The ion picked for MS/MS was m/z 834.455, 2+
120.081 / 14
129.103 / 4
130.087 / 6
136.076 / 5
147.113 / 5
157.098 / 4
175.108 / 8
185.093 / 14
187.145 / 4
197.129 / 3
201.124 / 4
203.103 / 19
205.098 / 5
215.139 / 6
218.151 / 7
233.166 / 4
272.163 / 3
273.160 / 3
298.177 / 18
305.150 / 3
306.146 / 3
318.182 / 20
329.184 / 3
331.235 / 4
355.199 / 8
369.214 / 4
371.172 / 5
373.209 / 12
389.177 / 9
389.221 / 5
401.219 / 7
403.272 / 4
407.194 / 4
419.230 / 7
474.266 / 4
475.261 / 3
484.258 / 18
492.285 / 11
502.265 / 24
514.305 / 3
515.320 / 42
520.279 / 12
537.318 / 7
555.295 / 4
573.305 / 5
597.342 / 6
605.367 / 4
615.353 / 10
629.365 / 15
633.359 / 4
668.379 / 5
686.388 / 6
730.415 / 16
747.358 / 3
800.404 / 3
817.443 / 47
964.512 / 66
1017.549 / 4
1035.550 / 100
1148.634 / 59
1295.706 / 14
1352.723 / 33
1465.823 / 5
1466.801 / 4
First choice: TTIGFIAFSTNPSLAK, 99%
Chemical formula: C77H122N18O23
Monoisotopic mass: 1666.8930 Da
Cleavages seen: 13 of 15
From protein: Gastric triacylglycerol lipase (LIPF, P07098)
Location: 175-190
Observed mass: 1666.895 Da
Residues whose order the peaks leave open: P12-S13
Fragment annotation: 120.081 (imm F); 129.103 (y1-H2O); 130.087 (y1-NH3); 147.113 (y1); 175.108 (a2); 185.093 (b2-H2O); 187.145 (int. TI-CO); 197.129 (int. TI-H2O); 201.124 (y2-NH3); 203.103 (b2); 205.098 (int. GF); 215.139 (int. TI); 218.151 (y2); 272.163 (int. TIG); 298.177 (b3-H2O); 306.146 (int. AFS); 318.182 (int. IGF); 331.235 (y3); 355.199 (b4-H2O); 369.214 (int. PSLA); 373.209 (b4); 389.221 (int. GFIA); 407.194 (int. AFST); 419.230 (int. TIGF); 492.285 (a5); 502.265 (b5-H2O); 515.320 (y5); 520.279 (b5); 605.367 (a6); 615.353 (b6-H2O); 629.365 (y6); 633.359 (b6); 686.388 (b7-H2O); 730.415 (y7); 817.443 (y8); 964.512 (y9); 1017.549 (y10-H2O); 1035.550 (y10); 1148.634 (y11); 1295.706 (y12); 1352.723 (y13)

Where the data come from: The origin of the sample is Homo sapiens. Precursors were fragmented using HCD.